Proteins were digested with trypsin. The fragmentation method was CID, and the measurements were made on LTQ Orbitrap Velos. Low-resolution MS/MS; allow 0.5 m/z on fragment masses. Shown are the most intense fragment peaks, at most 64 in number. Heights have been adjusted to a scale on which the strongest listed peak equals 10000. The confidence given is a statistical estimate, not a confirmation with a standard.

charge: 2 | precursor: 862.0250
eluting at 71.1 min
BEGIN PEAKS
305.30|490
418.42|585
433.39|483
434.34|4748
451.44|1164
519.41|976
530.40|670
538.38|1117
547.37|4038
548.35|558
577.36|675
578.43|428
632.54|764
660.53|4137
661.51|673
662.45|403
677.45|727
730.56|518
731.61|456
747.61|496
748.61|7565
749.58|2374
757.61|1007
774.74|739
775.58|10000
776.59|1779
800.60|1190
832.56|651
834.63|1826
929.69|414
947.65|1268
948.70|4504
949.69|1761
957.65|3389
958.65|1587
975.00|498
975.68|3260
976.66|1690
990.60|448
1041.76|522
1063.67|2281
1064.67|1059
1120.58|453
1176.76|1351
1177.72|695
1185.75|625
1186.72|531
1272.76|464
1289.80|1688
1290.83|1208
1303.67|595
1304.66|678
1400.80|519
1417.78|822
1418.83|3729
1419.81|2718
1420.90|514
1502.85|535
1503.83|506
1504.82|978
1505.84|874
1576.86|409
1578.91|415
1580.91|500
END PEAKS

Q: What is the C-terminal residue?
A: Lysine, written K.

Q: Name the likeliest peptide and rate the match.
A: [iTRAQ8plex]-ELLDSLPLSK[iTRAQ8plex] 99%

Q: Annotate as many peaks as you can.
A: 433.39 -> y(1)-H2O, 434.34 -> b(1), 451.44 -> y(1), 519.41 -> a(2), 530.40 -> b(2)-NH3, 538.38 -> y(2), 547.37 -> b(2), 548.35 -> b(2) 13C, 632.54 -> a(3), 660.53 -> b(3), 661.51 -> b(3) 13C, 730.56 -> y(4)-H2O, 747.61 -> a(4), 748.61 -> y(4), 749.58 -> y(4) 13C, 757.61 -> b(4)-H2O, 775.58 -> b(4), 776.59 -> b(4) 13C, 834.63 -> a(5), 947.65 -> a(6), 948.70 -> y(6), 949.69 -> y(6) 13C, 957.65 -> b(6)-H2O, 958.65 -> b(6)-H2O 13C, 975.68 -> b(6), 976.66 -> b(6) 13C, 1063.67 -> y(7), 1064.67 -> y(7) 13C, 1176.76 -> y(8), 1177.72 -> y(8) 13C, 1185.75 -> b(8), 1186.72 -> b(8) 13C, 1272.76 -> b(9), 1289.80 -> y(9), 1290.83 -> y(9) 13C

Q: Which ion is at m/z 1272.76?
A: At m/z 1272.76: b(9), corresponding to the first 9 residues (ELLDSLPLS), charge 1+.

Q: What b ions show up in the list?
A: b1, b2, b3, b4, b6, b8 and b9.

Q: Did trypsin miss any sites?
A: There are none.

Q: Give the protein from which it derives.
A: CDC16 cell division cycle 16 homolog (S. cerevisiae) (Cdc16, Q4V884, Rattus norvegicus), residues 183 to 192.